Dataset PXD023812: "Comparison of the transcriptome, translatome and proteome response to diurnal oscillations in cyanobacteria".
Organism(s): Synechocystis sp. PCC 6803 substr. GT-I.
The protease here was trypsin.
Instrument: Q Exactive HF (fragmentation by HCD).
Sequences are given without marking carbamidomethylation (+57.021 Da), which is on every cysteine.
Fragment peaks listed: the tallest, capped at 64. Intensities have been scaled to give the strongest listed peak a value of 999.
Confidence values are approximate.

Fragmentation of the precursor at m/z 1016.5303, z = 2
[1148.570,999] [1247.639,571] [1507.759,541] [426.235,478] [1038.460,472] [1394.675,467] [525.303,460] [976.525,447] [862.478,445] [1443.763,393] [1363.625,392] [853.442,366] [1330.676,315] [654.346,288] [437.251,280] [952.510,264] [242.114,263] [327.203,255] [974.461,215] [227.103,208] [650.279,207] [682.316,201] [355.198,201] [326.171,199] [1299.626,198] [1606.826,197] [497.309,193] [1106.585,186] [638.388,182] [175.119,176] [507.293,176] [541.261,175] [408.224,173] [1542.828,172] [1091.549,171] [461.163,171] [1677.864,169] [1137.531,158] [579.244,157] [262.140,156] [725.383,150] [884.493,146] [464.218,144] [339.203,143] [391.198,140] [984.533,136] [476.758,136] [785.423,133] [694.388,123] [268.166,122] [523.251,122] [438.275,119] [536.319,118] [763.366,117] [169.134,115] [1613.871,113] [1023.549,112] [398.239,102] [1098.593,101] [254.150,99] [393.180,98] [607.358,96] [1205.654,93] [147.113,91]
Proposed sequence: SPGLAVLM[Oxidation]VGDNPASAVYVR [99%]
Formula: C89H146N24O28S; Calculated monoisotopic mass: 2031.0459 Da; Error: +0.1 ppm; Intensity explained: 63%; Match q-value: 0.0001; Protein: Bifunctional protein FolD (folD, Q55626); Taxon: Synechocystis sp.; Measured neutral mass: 2031.046 Da; Order taken from the database: S1-G3, P13-A14, Y18-V19
Fragment ions: y11 (1148.570); y12 (1247.639); y14 (1507.759); b5 (426.235); y13 (1394.675); b6 (525.303); y9 (976.525); y8 (862.478); y14-CH4SO (1443.763); y13-CH4SO (1330.676); y3 (437.251); b3 (242.114); a4 (327.203); b4 (355.198); y15 (1606.826); a6 (497.309); b12-CH4SO (1106.585); b7 (638.388); y1 (175.119); b6-H2O (507.293); b5-H2O (408.224); y15-CH4SO (1542.828); y10 (1091.549); y16 (1677.864); b9 (884.493); internal-PGLA (339.203); prec-CH4SO++ (984.533); b8 (785.423); y6 (694.388); internal-PGL (268.166); y4 (536.319); y16-CH4SO (1613.871); a5 (398.239); y5 (607.358)